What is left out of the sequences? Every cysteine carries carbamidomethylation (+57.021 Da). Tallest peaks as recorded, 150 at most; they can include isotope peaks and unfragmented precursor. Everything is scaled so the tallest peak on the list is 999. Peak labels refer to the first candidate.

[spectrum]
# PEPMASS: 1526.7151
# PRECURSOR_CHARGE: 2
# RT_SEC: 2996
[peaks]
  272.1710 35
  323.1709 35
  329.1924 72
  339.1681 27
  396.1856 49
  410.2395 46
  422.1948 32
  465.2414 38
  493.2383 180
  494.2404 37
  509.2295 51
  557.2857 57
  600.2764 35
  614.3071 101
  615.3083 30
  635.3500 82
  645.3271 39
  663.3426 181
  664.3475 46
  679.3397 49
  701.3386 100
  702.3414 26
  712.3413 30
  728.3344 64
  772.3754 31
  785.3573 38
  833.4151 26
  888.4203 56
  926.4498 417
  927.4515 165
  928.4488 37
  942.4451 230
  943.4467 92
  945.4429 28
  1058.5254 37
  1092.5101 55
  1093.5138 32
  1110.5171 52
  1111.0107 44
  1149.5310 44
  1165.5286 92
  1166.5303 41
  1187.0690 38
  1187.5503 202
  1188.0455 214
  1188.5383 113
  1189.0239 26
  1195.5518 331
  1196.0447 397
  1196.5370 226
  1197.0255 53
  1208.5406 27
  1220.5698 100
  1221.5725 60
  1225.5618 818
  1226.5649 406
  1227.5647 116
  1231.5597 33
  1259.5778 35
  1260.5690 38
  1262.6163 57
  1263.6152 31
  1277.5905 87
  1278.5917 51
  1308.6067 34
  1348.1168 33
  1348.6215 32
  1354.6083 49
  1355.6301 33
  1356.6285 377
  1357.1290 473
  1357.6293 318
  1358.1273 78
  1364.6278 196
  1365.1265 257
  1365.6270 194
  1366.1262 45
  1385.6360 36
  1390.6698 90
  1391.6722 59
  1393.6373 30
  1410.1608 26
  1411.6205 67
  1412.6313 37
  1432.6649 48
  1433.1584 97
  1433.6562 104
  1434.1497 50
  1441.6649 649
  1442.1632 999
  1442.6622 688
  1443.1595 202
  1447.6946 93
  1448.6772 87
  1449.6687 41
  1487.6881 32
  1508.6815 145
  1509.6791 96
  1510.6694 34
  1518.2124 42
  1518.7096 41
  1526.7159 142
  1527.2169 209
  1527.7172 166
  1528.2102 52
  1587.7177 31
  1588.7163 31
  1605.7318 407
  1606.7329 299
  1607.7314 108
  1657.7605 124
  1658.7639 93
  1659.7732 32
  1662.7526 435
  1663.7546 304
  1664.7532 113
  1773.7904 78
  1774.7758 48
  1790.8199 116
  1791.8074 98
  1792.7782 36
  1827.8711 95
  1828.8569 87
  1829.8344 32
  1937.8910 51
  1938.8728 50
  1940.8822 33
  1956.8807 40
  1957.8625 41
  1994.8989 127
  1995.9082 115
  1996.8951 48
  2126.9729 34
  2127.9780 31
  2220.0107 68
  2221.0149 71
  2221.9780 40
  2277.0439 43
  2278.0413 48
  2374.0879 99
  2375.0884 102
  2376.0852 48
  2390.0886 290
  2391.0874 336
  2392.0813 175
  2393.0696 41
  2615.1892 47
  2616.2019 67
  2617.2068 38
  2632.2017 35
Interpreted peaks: none
Hits: not identified
Measured neutral mass: 3051.416 Da

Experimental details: Biological source: Homo sapiens. Conditions of this sample: material: dermis (de-epithelialized skin); extract: 4 M guanidine hydrochloride (integral ECM fraction). The digestion used trypsin. Instrument | Q Exactive.